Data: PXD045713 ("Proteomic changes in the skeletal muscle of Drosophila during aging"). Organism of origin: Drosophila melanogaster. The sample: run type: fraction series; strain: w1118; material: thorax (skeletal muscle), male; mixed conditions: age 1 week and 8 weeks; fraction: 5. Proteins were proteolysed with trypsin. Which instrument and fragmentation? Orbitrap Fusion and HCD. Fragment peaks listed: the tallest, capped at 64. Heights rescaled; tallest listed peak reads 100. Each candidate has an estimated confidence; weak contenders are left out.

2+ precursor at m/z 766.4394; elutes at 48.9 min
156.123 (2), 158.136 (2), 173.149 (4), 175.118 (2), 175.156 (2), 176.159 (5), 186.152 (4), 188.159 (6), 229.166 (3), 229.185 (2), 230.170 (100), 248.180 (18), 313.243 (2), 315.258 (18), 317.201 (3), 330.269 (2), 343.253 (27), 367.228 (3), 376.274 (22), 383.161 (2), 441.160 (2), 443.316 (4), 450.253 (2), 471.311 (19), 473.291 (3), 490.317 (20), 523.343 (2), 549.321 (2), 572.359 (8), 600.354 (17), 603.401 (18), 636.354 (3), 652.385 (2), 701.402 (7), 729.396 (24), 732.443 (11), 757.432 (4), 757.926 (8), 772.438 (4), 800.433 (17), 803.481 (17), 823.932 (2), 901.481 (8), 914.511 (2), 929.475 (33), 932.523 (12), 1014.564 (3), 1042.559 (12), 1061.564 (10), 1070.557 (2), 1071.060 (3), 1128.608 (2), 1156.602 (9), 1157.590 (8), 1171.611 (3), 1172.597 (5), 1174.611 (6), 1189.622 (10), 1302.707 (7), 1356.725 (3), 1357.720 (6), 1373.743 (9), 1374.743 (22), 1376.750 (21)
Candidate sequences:
  (+229.16)-LQEEAELNK(+229.16) (99%)
Modified residues: a TMT 6/10/11-plex tag on the N-terminus and a TMT 6/10/11-plex tag on K9; Mass error: -1.1 ppm; Source protein: Transport and Golgi organization protein 1 (Tango1, Q9VMA7)
Identified fragments: y_1 = 376.274, y_2 = 490.317, y_3 = 603.401, y_4 = 732.443, y_5 = 803.481, y_6 = 932.523, y_7 = 1061.564, y_8 = 1189.622, b_1 = 343.253, b_2 = 471.311, b_3 = 600.354, b_4 = 729.396, b_5 = 800.433, b_6 = 929.475, b_7 = 1042.559, b_8 = 1156.602, y_2-NH3 = 473.291, y_6-H2O = 914.511, y_8-H2O = 1171.611, y_8-NH3 = 1172.597, a_1 = 315.258, a_2 = 443.316, a_3 = 572.359, a_4 = 701.402, a_5 = 772.438, a_6 = 901.481, a_7 = 1014.564, a_8 = 1128.608, precursor-H2O++ = 757.432, precursor-NH3++ = 757.926, whole tag = 230.170